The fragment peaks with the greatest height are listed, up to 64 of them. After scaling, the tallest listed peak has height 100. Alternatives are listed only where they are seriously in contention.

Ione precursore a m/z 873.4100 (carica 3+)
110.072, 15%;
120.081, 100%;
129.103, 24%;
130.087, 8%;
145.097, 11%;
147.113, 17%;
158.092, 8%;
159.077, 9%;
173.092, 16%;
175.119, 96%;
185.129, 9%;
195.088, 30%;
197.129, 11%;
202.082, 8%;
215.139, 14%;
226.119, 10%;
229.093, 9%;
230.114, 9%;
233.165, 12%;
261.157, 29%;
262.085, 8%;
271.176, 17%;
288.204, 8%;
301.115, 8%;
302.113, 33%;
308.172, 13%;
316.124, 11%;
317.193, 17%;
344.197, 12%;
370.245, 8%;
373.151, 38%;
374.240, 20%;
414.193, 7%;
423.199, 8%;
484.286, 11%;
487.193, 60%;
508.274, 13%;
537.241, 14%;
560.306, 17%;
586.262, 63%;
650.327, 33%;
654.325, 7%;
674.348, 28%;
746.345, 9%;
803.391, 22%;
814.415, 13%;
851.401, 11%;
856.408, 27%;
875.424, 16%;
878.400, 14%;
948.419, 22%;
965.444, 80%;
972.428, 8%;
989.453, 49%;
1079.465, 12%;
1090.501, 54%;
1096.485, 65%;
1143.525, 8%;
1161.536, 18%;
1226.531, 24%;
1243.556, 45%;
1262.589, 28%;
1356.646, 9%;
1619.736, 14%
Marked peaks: 110.07 imm. H, 120.08 imm. F, 129.10 y1-H2O, 130.09 y1-NH3, 145.10 int TA-CO, 147.11 y1, 173.09 int TA, 195.09 b2, 197.13 int IT-H2O, 202.08 int SN, 215.14 int IT, 229.09 int NN, 261.16 y2, 301.12 int ENG, 308.17 b3, 316.12 int SNN, 374.24 y3, 423.20 b4, 537.24 b5, 560.31 y5, 650.33 b6, 674.35 y6, 803.39 y7, 851.40 b8, 948.42 b9-NH3, 965.44 b9, 972.43 y9-NH3, 989.45 y9, 1079.47 b10-NH3, 1090.50 y10, 1096.49 b10, 1143.53 y11-H2O, 1161.54 y11, 1226.53 b11-NH3, 1243.56 b11, 1262.59 y12, 1356.65 b12
Peptide matches: {"GHLDNISNNMFITATN[Deamidated]AENGELNK": "50%"}
Neutral mass: 2617.208 Da

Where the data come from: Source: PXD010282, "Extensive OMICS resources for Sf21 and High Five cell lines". Species listed for the study: Spodoptera frugiperda and Trichoplusia ni. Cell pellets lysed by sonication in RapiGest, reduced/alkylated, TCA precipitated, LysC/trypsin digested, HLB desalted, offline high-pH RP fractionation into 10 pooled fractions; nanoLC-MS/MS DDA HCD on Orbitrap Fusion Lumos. Recorded for this sample: strain: Sf21; material: cells; extract: tryptic peptides, high pH reversed-phase prefractionated; method: MaxQuant Andromeda peak list, HCD FTMS. Protein cleavage by trypsin. Fragment m/z values are singly charged equivalents where a charge could be assigned, and as recorded otherwise.